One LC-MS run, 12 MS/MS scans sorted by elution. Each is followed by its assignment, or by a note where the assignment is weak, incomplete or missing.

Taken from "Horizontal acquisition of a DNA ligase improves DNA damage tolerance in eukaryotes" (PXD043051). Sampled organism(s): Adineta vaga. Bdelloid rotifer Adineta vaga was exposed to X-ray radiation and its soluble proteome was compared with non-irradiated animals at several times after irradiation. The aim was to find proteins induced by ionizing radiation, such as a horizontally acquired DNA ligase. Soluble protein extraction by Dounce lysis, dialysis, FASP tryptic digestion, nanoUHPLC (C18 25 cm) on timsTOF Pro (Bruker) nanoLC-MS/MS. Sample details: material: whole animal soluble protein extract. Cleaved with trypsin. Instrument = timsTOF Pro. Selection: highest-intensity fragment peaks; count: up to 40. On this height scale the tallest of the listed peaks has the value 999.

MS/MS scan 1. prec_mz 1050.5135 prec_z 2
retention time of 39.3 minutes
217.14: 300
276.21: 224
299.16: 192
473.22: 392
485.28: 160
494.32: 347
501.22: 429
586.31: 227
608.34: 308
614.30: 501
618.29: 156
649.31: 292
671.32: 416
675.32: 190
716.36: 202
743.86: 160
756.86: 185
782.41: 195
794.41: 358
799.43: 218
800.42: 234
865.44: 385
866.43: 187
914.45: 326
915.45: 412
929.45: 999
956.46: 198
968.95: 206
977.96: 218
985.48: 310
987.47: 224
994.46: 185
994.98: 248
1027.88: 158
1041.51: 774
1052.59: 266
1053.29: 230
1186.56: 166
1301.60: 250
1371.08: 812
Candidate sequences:
1) IEEELGNNATYAGEDAFKK at M+1 (prob. 70%)
2) none of these (prob. 30%)
Explained peaks: 501.22 (b4), 586.31 (a5), 608.34 (y5), 614.30 (b5), 649.31 (y12-NH3++), 671.32 (b6), 794.41 (y7), 865.44 (y8)

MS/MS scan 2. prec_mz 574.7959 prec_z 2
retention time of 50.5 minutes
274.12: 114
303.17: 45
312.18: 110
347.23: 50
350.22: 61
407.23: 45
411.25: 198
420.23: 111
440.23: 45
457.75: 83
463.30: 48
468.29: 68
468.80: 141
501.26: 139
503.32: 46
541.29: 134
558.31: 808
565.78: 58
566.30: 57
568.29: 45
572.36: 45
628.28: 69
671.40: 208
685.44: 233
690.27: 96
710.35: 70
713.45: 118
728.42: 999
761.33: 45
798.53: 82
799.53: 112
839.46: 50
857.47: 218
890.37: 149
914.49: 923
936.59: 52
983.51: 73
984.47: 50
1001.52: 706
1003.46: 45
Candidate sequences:
1) FSGEGLFVHR (prob. 99%)
Explained peaks: 274.12 (b3-H2O), 312.18 (y2), 411.25 (y3), 420.23 (y7-H2O++), 457.75 (y8++), 501.26 (y9++), 541.29 (y4-NH3), 558.31 (y4), 671.40 (y5), 728.42 (y6), 839.46 (y7-H2O), 857.47 (y7), 914.49 (y8), 983.51 (y9-H2O), 1001.52 (y9)

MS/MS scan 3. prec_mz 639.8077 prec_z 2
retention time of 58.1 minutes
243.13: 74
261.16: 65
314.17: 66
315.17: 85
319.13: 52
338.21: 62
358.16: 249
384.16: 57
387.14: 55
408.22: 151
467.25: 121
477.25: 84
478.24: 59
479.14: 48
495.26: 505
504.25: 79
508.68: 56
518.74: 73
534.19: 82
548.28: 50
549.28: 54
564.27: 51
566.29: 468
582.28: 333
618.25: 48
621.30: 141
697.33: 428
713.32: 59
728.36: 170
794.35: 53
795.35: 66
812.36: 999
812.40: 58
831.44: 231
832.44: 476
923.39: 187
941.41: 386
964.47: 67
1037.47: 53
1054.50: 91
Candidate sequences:
1) (-18.01)-EILEDMASFNK (prob. 75%)
2) none of these (prob. 25%)
Explained peaks: 243.13 (internal LE), 261.16 (y2), 338.21 (b3), 358.16 (internal LED), 408.22 (y3), 467.25 (b4), 477.25 (y4-H2O), 495.26 (y4), 518.74 (y9-H2O++), 548.28 (y5-H2O), 564.27 (b5-H2O), 566.29 (y5), 582.28 (b5), 697.33 (y6), 713.32 (b6), 794.35 (y7-H2O), 812.36 (y7), 923.39 (y8-H2O), 941.41 (y8), 1037.47 (y9-NH3), 1054.50 (y9)

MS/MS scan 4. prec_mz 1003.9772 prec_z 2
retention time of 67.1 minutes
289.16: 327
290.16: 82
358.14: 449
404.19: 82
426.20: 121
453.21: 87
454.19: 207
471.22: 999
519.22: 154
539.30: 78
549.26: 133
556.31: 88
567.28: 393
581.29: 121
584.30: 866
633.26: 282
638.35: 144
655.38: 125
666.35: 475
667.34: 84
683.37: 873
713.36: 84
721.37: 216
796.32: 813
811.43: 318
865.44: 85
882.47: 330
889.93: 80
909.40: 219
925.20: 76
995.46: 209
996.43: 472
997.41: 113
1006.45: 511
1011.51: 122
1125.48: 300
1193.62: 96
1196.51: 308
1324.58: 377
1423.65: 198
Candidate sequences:
1) NNELIVQAENVYN(+0.98)DNTR (prob. 50%)
2) NNELIVQAENVYNDN(+0.98)TR (prob. 25%)
3) NNELIVQAEN(+0.98)VYNDNTR (prob. 20%)
The doubt is over which residue is modified.
Explained peaks under the best match: 358.14 (b3), 453.21 (b4-H2O), 454.19 (b4-NH3), 471.22 (b4), 556.31 (a5), 567.28 (b5-NH3), 584.30 (b5), 655.38 (a6), 666.35 (b6-NH3), 683.37 (b6), 811.43 (b7), 865.44 (b8-NH3), 882.47 (b8), 889.93 (y15++), 995.46 (precursor-NH3++), 996.43 (y8), 1011.51 (b9), 1125.48 (y9), 1196.51 (y10), 1324.58 (y11), 1423.65 (y12)

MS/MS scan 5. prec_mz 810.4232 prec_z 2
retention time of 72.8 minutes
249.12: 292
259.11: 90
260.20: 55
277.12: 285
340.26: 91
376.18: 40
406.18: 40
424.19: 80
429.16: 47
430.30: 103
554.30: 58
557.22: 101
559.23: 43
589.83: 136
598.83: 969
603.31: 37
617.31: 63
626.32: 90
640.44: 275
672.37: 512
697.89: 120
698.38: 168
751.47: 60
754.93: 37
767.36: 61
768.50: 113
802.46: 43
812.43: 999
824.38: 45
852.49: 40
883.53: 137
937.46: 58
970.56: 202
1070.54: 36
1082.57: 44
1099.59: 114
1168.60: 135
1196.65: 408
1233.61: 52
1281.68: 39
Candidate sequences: unknown

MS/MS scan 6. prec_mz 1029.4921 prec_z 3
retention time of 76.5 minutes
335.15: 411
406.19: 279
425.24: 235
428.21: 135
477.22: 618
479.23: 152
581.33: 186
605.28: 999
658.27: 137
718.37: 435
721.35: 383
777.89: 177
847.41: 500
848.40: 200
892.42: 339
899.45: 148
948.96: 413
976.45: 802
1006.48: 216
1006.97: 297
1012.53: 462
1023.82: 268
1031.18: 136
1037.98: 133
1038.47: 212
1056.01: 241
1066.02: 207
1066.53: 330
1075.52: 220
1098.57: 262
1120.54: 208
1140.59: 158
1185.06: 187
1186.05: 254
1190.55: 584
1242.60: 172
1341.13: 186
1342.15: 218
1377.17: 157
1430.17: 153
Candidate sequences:
1) NLEADDKLIQDEGIDNLT(+27.99)VDELQAAC(+57.02)R (prob. 85%)
2) none of these (prob. 15%)
Explained peaks: 335.15 (y2), 406.19 (y3), 428.21 (b4), 477.22 (y4), 605.28 (y5), 658.27 (b6), 718.37 (y6), 721.35 (b13++), 777.89 (b14++), 847.41 (y7), 892.42 (b16++), 899.45 (b8), 948.96 (b17++), 1012.53 (b9), 1023.82 (precursor-NH3+++), 1037.98 (y18++), 1120.54 (b20++), 1140.59 (b10), 1185.06 (b21++), 1190.55 (y10), 1341.13 (b24++), 1430.17 (y25++)

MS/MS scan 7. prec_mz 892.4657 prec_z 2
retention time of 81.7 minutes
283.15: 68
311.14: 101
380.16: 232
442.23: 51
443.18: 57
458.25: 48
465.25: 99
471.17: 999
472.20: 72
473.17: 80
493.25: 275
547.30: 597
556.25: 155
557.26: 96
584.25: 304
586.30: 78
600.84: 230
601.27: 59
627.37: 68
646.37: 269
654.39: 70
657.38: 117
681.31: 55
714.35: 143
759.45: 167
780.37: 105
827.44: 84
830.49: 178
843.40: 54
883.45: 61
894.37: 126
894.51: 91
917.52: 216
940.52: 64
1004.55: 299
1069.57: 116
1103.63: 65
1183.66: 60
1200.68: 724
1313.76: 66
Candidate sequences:
1) INDEQIELLQTYFR at M+2 (prob. 90%)
Explained peaks: 472.20 (b4), 586.30 (y4), 714.35 (y5), 827.44 (y6), 940.52 (y7), 1069.57 (y8)

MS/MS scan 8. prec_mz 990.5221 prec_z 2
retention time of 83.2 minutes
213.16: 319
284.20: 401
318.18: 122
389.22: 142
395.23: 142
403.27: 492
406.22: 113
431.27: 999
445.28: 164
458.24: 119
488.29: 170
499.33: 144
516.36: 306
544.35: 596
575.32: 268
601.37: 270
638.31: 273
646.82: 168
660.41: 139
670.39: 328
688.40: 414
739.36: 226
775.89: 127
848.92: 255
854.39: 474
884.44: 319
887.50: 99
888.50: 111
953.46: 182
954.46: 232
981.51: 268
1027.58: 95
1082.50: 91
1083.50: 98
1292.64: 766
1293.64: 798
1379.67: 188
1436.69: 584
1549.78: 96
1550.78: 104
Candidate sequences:
1) FGITGDTALQSVLSLSGGQK at M+1 (prob. 30%)
2) FGITGDTALQ(+0.98)SVLSLSGGQK (prob. 20%)
3) none of these (prob. 50%)
Either deamidation, or the instrument picked a heavier isotope.
Explained peaks under the best match: 318.18 (b3), 389.22 (y4), 458.24 (b5-H2O), 888.50 (y9), 981.51 (precursor-NH3++)

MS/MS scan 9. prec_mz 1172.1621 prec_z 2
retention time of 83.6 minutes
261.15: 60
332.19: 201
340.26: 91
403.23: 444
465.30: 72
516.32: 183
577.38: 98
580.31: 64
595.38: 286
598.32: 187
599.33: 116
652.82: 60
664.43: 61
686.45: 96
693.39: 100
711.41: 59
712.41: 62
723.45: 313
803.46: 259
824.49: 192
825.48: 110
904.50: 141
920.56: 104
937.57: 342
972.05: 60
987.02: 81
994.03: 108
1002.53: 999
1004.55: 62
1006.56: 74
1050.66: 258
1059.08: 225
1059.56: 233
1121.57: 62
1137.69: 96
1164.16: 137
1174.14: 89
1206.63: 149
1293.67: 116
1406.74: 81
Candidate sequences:
1) LLLPPSQASLSTNTTTSLIAANK at M+2 (prob. 60%)
2) none of these (prob. 40%)
Explained peaks: 261.15 (y2), 332.19 (y3), 340.26 (b3), 403.23 (y4), 516.32 (y5), 803.46 (b8-NH3), 1002.53 (y10-NH3), 1406.74 (b14-NH3)

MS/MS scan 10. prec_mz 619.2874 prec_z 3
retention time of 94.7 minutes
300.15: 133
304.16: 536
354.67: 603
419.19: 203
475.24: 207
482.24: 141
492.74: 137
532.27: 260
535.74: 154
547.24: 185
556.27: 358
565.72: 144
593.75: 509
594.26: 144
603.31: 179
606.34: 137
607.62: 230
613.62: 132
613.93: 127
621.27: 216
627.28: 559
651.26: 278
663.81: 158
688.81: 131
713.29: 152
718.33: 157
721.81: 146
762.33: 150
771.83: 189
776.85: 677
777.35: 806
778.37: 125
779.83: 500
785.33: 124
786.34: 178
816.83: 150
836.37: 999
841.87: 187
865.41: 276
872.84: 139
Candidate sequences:
1) ALLGSIDPWFDALDER with a calcium ion in place of two protons (+37.947 Da); the site is not settled (prob. 90%)
Explained peaks: 304.16 (y2), 419.19 (y3), 532.27 (y4), 603.31 (y5), 613.62 (precursor-NH3+++), 651.26 (y10++), 718.33 (y6), 779.83 (y13++), 836.37 (y14++), 865.41 (y7)

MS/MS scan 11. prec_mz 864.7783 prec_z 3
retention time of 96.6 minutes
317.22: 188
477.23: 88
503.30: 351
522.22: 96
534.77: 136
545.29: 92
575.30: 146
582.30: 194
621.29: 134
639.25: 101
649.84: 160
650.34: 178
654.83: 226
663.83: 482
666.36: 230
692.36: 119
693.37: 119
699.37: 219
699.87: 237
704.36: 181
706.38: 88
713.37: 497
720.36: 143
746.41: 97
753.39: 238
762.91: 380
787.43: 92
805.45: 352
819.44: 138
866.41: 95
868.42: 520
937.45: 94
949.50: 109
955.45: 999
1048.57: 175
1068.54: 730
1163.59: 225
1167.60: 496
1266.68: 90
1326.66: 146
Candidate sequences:
1) SLKN(+0.98)TFLSGVDYVVISDSYWLGK (prob. 95%)
Explained peaks: 317.22 (y3), 477.23 (internal N(+0.98)TFL), 503.30 (y4), 534.77 (y9++), 545.29 (b5), 575.30 (y10-H2O++), 582.30 (b11++), 654.83 (b12-H2O++), 663.83 (b12++), 666.36 (y5), 692.36 (b6), 704.36 (b13-H2O++), 713.37 (b13++), 753.39 (y6), 762.91 (b14++), 787.43 (b7-H2O), 805.45 (b7), 819.44 (b15++), 868.42 (y7), 937.45 (y8-H2O), 949.50 (b9), 955.45 (y8), 1048.57 (b10), 1068.54 (y9), 1163.59 (b11), 1167.60 (y10), 1266.68 (y11), 1326.66 (b12)

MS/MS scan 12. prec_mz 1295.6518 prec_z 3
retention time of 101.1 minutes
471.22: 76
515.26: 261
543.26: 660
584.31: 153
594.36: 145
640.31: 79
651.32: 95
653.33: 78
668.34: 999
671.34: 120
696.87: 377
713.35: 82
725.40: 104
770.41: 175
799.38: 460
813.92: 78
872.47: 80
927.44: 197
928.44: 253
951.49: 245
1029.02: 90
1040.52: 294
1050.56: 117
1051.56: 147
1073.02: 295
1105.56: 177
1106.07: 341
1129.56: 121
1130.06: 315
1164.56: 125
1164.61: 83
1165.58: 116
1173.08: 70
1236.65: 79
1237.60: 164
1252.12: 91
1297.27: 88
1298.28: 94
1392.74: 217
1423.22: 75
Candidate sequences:
1) AWGDLPPTIVNAFYEPSTNAISFPAAILQMPYFNK at M+1 (prob. 80%)
2) none of these (prob. 20%)
Explained peaks: 471.22 (internal PSTNA), 515.26 (a5), 543.26 (b5), 584.31 (internal PSTNAI), 594.36 (internal PAAILQ), 640.31 (b6), 651.32 (y5-NH3), 668.34 (y5), 696.87 (y12++), 770.41 (y13++), 799.38 (y6), 813.92 (y14++), 927.44 (y7), 928.44 (y7 13C), 951.49 (b9), 1040.52 (y8), 1050.56 (b10), 1051.56 (b10 13C), 1105.56 (y20++), 1106.07 (y20++ 13C), 1164.61 (b11), 1392.74 (y12)